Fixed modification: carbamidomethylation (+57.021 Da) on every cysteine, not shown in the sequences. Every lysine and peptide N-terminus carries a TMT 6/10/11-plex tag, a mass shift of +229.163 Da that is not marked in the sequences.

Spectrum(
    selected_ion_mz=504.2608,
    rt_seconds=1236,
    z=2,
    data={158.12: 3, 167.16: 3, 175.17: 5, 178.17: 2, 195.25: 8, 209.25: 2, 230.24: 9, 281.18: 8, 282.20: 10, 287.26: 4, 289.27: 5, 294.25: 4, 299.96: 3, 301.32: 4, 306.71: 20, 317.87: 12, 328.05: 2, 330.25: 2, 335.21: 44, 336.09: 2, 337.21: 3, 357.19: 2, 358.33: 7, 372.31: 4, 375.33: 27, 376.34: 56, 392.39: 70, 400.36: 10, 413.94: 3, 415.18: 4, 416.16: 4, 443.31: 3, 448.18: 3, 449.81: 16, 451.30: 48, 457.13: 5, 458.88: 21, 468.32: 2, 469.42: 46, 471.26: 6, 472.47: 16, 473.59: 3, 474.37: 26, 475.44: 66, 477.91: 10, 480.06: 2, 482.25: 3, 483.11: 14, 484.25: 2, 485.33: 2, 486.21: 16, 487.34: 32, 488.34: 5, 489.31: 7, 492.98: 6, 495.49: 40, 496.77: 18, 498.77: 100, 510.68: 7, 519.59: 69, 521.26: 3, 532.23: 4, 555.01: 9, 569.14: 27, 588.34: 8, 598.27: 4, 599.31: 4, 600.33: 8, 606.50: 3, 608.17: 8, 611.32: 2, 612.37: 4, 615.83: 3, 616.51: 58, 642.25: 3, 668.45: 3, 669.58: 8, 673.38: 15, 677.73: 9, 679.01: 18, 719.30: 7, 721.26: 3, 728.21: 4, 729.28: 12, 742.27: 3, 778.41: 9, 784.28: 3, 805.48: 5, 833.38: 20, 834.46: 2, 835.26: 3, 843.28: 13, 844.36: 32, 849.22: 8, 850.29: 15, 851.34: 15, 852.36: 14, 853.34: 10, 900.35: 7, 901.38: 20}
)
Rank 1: GISEGCR
Probability: 99%
Not ruled out: -
Mods: only the fixed ones
Precursor mass error: +0.2 ppm
Explained intensity: 28%
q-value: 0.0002
Source protein: F-box/LRR-repeat protein 2 (Fbxl2, Q8BH16)
Measured neutral mass: 1006.507 Da
Residues whose order the peaks leave open: none
Fragment annotation: y1-NH3 (158.12); y1 (175.17); b1 (287.26); y2 (335.21); a2 (372.31); y3 (392.39); b2 (400.36); b3-H2O (469.42); b3 (487.34); b3 13C (488.34); parent-H2O²⁺ (495.49); y4 (521.26); y5 (608.17); b4 (616.51); b5 (673.38); b6 (833.38); b6 13C (834.46)

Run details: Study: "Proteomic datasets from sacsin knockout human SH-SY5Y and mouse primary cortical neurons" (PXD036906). Taxon: Mus musculus. The peptides come from proteins digested with trypsin. Fragmentation | CID. Expect fragment mass errors of up to 0.5 m/z.